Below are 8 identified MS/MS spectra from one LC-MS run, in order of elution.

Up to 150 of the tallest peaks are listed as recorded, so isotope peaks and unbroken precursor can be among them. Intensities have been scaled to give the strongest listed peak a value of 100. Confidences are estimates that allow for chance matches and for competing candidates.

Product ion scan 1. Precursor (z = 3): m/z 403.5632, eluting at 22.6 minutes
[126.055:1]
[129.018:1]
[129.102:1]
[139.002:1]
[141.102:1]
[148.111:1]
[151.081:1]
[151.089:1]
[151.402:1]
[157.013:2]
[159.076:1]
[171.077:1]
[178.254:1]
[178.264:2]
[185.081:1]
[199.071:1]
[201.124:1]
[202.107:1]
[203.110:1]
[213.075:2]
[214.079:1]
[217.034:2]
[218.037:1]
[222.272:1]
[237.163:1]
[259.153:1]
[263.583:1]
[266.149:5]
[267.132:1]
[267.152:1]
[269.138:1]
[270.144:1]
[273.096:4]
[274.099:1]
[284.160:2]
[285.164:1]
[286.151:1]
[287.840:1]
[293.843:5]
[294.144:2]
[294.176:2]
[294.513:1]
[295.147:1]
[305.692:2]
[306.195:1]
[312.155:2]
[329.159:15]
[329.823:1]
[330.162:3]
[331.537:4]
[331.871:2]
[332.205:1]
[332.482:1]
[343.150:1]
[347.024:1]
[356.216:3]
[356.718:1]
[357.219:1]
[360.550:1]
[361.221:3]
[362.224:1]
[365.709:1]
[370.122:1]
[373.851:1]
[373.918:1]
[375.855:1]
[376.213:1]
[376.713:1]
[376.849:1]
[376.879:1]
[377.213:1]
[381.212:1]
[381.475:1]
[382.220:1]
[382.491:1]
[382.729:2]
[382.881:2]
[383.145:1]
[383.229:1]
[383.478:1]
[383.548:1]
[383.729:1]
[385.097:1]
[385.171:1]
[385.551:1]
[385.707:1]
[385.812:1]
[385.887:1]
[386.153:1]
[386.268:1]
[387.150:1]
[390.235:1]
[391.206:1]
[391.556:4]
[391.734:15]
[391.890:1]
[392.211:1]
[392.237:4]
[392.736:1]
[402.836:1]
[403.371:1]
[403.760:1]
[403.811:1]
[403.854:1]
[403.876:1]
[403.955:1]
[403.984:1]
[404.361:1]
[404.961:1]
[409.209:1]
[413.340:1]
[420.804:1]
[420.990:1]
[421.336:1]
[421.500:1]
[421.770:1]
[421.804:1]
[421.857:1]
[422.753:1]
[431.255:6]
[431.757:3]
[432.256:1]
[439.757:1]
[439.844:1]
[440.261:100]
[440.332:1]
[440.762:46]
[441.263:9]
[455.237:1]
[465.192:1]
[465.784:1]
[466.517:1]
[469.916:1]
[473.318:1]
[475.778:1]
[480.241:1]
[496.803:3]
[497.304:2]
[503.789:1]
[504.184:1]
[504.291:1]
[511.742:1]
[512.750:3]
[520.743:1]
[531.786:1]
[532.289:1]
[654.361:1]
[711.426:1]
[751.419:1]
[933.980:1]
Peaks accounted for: 473.318: y4, 237.163: y4^2+, 305.692: y5^2+, 711.426: y6, 356.216: y6^2+, 391.734: y7^2+, 440.261: y8^2+, 293.843: y8^3+, 496.803: y9^2+, 331.537: y9^3+, 360.550: y10^3+, 531.786: b10^2+, 129.102: y1-H2O, 382.729: y7-H2O^2+, 431.255: y8-H2O^2+, 199.071: b2-H2O, 312.155: b3-H2O, 409.209: b4-H2O, 480.241: b5-H2O, 201.124: SL internal, 270.144: PAT internal, 383.229: LPAT internal, 294.176: y8^3+ iso1, 294.513: y8^3+ iso2, 306.195: y5^2+ iso1, 331.871: y9^3+ iso1, 332.205: y9^3+ iso2, 356.718: y6^2+ iso1, 357.219: y6^2+ iso2, 392.237: y7^2+ iso1, 392.736: y7^2+ iso2, 431.757: y8-H2O^2+ iso1, 432.256: y8-H2O^2+ iso2, 440.762: y8^2+ iso1, 441.263: y8^2+ iso2, 497.304: y9^2+ iso1, 532.289: b10^2+ iso1
Peptide call: ESLPATHIRGK
Posterior probability: 0.99
PTMs: none; Intensity explained: 72%; Bond coverage: 8 of 10; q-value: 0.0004; Neutral mass: 1207.668 Da

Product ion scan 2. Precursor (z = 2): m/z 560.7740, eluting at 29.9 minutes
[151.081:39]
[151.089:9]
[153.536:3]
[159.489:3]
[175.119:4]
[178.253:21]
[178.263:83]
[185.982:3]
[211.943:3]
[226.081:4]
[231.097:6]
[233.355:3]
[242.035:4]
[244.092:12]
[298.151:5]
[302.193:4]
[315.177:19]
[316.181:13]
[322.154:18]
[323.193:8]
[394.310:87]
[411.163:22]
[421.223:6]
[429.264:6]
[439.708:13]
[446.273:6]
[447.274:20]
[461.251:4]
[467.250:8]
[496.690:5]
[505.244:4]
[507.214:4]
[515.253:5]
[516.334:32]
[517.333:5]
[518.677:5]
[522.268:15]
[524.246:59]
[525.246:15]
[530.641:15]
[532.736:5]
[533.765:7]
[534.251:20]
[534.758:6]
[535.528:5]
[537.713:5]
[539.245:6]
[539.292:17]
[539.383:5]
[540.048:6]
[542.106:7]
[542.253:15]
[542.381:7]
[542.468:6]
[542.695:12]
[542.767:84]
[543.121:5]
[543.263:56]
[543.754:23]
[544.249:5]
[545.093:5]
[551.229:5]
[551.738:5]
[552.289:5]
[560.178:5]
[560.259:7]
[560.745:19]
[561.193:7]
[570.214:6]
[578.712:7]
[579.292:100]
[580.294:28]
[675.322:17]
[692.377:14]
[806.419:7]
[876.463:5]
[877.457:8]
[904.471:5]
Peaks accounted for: 175.119: y1, 322.154: y2, 421.223: y3, 522.268: y4, 579.292: y5, 692.377: y6, 806.419: y7, 877.457: y8, 244.092: b2, 542.253: b5, 505.244: y4-NH3, 226.081: b2-H2O, 411.163: b4-H2O, 524.246: b5-H2O, 525.246: b5-H2O iso1, 580.294: y5 iso1
Peptide call: ENANLGTVM[Oxidation]R
Posterior probability: 0.99
PTMs: oxidation on M9; Intensity explained: 29%; Bond coverage: 8 of 9; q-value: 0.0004; Neutral mass: 1119.533 Da

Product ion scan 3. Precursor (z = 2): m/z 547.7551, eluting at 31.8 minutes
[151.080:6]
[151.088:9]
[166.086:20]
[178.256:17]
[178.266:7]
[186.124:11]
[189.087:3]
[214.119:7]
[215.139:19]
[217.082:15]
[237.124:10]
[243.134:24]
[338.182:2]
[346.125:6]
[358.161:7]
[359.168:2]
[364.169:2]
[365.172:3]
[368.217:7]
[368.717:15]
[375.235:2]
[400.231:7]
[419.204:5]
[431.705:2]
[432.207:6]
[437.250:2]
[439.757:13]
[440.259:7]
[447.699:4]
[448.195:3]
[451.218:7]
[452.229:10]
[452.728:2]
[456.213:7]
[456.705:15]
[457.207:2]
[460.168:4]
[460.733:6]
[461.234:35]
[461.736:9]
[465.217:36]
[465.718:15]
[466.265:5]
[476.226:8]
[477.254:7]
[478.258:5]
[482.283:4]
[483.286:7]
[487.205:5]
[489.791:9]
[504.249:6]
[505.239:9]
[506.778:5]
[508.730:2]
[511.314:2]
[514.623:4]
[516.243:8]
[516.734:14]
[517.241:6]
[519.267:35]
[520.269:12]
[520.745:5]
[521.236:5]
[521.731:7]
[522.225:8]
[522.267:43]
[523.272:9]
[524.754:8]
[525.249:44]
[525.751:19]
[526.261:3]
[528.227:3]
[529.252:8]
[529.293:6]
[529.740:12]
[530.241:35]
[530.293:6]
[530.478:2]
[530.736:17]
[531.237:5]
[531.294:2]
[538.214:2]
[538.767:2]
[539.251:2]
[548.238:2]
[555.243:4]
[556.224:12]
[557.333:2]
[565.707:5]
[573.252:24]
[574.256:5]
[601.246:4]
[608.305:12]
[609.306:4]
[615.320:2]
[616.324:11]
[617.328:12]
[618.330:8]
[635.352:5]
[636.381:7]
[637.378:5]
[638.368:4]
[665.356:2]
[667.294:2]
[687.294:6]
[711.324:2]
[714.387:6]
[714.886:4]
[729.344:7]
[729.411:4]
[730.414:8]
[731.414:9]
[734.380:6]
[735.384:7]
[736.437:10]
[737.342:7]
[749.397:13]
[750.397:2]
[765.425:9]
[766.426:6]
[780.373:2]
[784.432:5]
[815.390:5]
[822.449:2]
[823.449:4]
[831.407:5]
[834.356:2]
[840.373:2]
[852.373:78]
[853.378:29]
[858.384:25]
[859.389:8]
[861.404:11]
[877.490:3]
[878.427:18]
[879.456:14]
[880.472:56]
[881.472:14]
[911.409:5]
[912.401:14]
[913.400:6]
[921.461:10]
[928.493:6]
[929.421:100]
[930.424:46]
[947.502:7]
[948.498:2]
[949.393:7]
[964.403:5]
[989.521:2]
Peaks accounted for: 166.086: y1, 237.124: y2, 608.305: y5, 737.342: y6, 852.373: y7, 243.134: b2, 358.161: b3, 487.205: b4, 601.246: b5, 729.344: b6, 365.172: b6^2+, 858.384: b7, 929.421: b8, 465.217: b8^2+, 834.356: y7-H2O, 840.373: b7-H2O, 911.409: b8-H2O, 912.401: b8-NH3, 456.213: b8-H2O^2+, 456.705: b8-NH3^2+, 215.139: a2, 573.252: a5, 359.168: b3 iso1, 457.207: b8-NH3^2+ iso1, 465.718: b8^2+ iso1, 574.256: a5 iso1, 609.306: y5 iso1, 853.378: y7 iso1, 859.389: b7 iso1, 913.400: b8-NH3 iso1, 930.424: b8 iso1
Peptide call: LEDENKEAF
Posterior probability: 0.99
PTMs: none; Intensity explained: 36%; Bond coverage: 7 of 8; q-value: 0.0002; Neutral mass: 1093.496 Da

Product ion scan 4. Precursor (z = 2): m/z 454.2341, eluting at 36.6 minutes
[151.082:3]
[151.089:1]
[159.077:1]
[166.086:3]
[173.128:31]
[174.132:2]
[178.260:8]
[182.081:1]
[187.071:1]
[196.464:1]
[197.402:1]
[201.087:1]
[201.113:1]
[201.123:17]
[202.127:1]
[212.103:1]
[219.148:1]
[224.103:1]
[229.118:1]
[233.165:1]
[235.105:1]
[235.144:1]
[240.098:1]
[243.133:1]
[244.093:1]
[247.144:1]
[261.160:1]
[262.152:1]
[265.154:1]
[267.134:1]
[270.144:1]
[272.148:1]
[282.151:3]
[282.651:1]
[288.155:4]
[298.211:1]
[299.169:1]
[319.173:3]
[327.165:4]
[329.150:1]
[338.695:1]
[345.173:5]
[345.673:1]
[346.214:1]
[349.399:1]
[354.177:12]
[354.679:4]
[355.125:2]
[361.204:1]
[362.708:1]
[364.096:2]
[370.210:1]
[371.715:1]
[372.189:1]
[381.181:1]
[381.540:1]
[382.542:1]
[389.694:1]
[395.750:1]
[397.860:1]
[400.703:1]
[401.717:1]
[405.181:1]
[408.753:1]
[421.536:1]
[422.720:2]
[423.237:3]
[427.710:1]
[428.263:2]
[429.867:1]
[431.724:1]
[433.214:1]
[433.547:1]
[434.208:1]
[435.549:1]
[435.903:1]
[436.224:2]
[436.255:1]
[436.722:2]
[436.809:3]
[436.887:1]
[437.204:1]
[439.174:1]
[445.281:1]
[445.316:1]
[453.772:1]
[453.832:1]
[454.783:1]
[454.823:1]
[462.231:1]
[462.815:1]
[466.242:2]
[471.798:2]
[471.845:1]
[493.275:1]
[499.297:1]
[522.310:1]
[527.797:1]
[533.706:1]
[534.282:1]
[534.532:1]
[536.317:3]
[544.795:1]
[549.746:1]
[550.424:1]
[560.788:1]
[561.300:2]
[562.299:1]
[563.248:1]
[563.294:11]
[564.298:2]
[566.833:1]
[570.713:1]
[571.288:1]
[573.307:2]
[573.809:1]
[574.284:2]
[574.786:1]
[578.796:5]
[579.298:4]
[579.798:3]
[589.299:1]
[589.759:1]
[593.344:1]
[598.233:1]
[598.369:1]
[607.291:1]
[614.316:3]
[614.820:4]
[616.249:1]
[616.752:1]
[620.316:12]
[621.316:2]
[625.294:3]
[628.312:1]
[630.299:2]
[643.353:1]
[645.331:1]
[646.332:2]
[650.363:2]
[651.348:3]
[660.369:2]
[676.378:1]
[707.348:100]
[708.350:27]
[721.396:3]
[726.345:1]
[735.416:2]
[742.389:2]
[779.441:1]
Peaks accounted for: 262.152: y2, 319.173: y3, 466.242: y4, 563.294: y5, 282.151: y5^2+, 620.316: y6, 707.348: y7, 354.177: y7^2+, 201.123: b2, 288.155: b3, 589.299: b6, 401.717: y8-H2O^2+, 270.144: b3-H2O, 327.165: b4-H2O, 571.288: b6-H2O, 628.312: b7-H2O, 173.128: a2, 561.300: a6, 174.132: a2 iso1, 202.127: b2 iso1, 282.651: y5^2+ iso1, 354.679: y7^2+ iso1, 564.298: y5 iso1, 621.316: y6 iso1, 708.350: y7 iso1
Peptide call: SISGPFGSR
Posterior probability: 0.99
PTMs: none; Intensity explained: 63%; Bond coverage: 6 of 8; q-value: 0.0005; Neutral mass: 906.454 Da

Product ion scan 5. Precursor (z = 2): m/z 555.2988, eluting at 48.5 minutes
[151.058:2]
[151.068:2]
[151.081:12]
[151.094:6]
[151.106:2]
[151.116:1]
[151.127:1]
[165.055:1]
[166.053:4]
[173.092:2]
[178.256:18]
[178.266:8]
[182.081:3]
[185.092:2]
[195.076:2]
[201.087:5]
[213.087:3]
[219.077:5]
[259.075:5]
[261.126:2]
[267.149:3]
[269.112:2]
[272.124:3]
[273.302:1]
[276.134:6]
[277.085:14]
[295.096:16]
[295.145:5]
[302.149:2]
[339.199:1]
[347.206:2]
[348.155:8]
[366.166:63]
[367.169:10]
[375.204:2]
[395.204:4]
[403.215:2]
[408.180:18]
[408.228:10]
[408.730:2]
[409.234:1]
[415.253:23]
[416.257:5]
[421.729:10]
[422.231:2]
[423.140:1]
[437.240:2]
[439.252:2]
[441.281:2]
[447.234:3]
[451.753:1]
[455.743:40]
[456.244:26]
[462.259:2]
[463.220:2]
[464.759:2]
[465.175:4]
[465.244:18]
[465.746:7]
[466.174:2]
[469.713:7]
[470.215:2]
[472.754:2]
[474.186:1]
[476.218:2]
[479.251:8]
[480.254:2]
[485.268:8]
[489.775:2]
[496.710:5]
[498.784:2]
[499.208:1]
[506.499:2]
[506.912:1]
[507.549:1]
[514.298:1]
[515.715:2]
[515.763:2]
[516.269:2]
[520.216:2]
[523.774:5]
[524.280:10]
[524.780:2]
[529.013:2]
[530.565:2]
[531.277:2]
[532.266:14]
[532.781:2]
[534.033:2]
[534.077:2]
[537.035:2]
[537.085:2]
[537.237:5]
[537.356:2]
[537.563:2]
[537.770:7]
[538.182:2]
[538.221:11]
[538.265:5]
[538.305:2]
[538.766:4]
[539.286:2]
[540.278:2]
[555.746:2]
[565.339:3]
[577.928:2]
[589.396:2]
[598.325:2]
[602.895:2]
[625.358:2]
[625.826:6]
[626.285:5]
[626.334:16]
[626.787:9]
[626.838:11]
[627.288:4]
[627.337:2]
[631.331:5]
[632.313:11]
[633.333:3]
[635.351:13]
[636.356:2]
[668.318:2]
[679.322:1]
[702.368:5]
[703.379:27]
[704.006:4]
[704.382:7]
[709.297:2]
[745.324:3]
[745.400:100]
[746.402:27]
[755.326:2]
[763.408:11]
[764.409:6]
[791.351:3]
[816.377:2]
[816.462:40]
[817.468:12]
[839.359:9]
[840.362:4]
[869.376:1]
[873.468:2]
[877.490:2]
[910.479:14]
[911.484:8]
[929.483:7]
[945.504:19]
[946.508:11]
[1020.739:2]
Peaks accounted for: 182.081: y1, 395.204: y3, 532.266: y4, 631.331: y5, 702.368: y6, 295.145: b2, 408.228: b3, 464.759: b8^2+, 267.149: a2, 409.234: b3 iso1
Peptide call: FFLAVHGRY
Posterior probability: 0.90
PTMs: none; Intensity explained: 5%; Bond coverage: 6 of 8; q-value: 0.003; Neutral mass: 1108.583 Da

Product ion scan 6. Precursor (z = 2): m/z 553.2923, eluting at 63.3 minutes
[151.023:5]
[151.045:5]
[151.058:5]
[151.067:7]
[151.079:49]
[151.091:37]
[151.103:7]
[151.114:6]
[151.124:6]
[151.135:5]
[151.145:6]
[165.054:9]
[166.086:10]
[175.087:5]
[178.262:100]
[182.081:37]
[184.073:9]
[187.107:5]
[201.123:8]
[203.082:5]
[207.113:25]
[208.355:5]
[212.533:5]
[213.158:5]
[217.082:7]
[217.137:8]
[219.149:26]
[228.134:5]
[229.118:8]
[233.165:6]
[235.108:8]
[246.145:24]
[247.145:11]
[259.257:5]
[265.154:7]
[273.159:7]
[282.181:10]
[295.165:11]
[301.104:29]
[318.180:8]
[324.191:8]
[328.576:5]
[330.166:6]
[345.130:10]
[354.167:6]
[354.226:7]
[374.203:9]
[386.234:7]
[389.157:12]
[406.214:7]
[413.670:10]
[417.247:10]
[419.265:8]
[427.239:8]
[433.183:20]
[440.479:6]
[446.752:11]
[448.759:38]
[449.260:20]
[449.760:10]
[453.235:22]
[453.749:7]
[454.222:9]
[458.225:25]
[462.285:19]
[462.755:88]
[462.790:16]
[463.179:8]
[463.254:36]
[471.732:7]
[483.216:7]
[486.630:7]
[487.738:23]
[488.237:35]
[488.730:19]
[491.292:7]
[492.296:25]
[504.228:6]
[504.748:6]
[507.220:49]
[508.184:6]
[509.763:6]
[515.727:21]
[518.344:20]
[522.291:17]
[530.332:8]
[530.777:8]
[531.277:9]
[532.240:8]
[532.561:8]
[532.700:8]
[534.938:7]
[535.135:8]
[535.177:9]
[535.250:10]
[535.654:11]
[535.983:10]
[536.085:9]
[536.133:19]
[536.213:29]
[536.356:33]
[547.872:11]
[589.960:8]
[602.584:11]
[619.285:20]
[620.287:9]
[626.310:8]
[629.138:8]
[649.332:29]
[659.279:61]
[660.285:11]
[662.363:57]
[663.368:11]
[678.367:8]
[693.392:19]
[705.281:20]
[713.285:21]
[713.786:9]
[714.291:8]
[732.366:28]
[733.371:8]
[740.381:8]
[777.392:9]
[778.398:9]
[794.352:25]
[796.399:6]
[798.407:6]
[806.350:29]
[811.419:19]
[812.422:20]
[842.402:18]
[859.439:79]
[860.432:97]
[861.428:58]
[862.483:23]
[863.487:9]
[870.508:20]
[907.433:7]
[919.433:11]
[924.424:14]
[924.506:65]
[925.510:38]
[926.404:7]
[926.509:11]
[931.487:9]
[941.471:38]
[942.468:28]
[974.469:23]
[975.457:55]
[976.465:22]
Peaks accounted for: 182.081: y1, 295.165: y2, 859.439: y7, 247.145: b2, 318.180: b3, 740.381: b6, 811.419: b7, 406.214: b7^2+, 924.506: b8, 462.755: b8^2+, 453.749: b8-H2O^2+, 219.149: a2, 463.254: b8^2+ iso1, 812.422: b7 iso1, 925.510: b8 iso1, 926.509: b8 iso2
Peptide call: FVAKFM[Oxidation]ALY
Posterior probability: 0.95
PTMs: oxidation on M6; Intensity explained: 18%; Bond coverage: 5 of 8; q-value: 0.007; Neutral mass: 1104.570 Da

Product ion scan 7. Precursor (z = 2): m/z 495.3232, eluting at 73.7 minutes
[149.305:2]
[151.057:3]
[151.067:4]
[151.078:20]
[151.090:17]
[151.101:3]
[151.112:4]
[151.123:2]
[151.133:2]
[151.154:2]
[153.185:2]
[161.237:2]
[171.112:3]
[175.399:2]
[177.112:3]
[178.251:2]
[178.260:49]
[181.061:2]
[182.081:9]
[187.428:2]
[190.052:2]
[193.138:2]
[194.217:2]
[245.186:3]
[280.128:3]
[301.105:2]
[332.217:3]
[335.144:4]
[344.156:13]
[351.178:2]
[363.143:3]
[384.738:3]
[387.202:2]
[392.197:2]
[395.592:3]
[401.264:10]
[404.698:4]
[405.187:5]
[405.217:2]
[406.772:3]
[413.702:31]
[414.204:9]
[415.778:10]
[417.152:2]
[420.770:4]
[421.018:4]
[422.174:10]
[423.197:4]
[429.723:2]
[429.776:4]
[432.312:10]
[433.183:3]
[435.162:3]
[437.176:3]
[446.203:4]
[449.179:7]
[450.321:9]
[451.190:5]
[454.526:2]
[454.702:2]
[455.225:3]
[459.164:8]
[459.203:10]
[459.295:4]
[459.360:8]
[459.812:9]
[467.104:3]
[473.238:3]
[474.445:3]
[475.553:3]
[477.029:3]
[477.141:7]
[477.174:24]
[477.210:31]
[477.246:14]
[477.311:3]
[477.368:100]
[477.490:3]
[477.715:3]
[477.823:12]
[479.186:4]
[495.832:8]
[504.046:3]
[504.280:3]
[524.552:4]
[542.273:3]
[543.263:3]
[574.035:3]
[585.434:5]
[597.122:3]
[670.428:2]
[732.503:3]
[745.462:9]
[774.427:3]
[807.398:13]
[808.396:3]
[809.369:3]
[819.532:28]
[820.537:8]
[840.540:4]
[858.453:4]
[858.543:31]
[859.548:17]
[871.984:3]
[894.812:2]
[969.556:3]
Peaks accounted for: 245.186: y2, 585.434: y5, 732.503: y6, 819.532: y7, 171.112: b2, 405.217: b4, 504.280: b5, 745.462: b7, 858.543: b8, 429.776: b8^2+, 401.264: y7-H2O^2+, 387.202: b4-H2O, 840.540: b8-H2O, 420.770: b8-H2O^2+, 820.537: y7 iso1, 859.548: b8 iso1
Peptide call: VASFVKLIL
Posterior probability: 0.99
PTMs: none; Intensity explained: 18%; Bond coverage: 6 of 8; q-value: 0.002; Neutral mass: 988.632 Da

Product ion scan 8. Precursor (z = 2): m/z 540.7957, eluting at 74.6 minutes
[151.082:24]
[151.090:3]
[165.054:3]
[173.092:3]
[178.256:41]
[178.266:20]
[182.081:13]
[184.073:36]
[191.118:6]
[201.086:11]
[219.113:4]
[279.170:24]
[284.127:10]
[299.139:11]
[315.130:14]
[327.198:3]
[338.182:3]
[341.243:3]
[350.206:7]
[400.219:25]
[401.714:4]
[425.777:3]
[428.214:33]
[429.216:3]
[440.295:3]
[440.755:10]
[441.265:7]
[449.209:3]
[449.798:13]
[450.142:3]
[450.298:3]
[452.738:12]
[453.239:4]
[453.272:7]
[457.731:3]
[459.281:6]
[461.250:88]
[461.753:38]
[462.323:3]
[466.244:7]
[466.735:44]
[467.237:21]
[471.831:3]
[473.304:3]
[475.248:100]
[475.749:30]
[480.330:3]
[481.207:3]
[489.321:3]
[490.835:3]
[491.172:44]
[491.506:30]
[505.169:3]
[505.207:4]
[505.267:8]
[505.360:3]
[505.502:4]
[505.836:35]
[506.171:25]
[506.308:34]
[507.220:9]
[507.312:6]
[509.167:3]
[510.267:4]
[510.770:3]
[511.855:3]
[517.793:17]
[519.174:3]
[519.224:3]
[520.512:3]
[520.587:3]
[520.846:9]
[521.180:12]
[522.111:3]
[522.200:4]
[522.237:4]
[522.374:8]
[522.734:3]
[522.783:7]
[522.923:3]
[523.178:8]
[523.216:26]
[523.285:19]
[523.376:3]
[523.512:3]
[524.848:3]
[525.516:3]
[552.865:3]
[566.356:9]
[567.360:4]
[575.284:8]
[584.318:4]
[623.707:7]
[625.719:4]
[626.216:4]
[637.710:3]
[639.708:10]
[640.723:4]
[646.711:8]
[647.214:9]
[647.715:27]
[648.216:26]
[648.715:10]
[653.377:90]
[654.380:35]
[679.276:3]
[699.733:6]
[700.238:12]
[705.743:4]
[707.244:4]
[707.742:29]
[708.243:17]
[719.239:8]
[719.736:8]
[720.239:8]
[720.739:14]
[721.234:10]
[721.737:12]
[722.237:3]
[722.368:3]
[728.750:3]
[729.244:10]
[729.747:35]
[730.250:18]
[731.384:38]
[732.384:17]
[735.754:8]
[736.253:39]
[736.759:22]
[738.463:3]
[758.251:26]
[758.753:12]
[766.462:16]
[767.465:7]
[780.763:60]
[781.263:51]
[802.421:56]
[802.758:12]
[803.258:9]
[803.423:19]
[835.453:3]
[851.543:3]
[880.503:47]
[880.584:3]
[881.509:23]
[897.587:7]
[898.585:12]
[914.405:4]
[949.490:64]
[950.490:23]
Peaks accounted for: 279.170: y2, 350.206: y3, 506.308: y4, 653.377: y5, 766.462: y6, 880.503: y7, 440.755: y7^2+, 201.086: b2, 315.130: b3, 428.214: b4, 575.284: b5, 731.384: b6, 802.421: b7, 401.714: b7^2+, 949.490: b8, 475.248: b8^2+, 466.244: b8-H2O^2+, 466.735: b8-NH3^2+, 173.092: a2, 400.219: a4, 429.216: b4 iso1, 467.237: b8-NH3^2+ iso1, 475.749: b8^2+ iso1, 507.312: y4 iso1, 654.380: y5 iso1, 732.384: b6 iso1, 767.465: y6 iso1, 803.423: b7 iso1, 881.509: y7 iso1, 950.490: b8 iso1
Peptide call: AENLFRAFL
Posterior probability: 0.99
PTMs: none; Intensity explained: 38%; Bond coverage: 7 of 8; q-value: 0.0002; Neutral mass: 1079.577 Da

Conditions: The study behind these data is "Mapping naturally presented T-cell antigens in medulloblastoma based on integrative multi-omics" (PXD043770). Material from Homo sapiens was analysed. Sample details: material: brain tumor tissue; clinical group: medulloblastoma; extract: HLA class I immunoprecipitation (W6/32). Which protease was used? None; the peptides were measured undigested. Recorded with CID fragmentation (instrument: Orbitrap Fusion Lumos).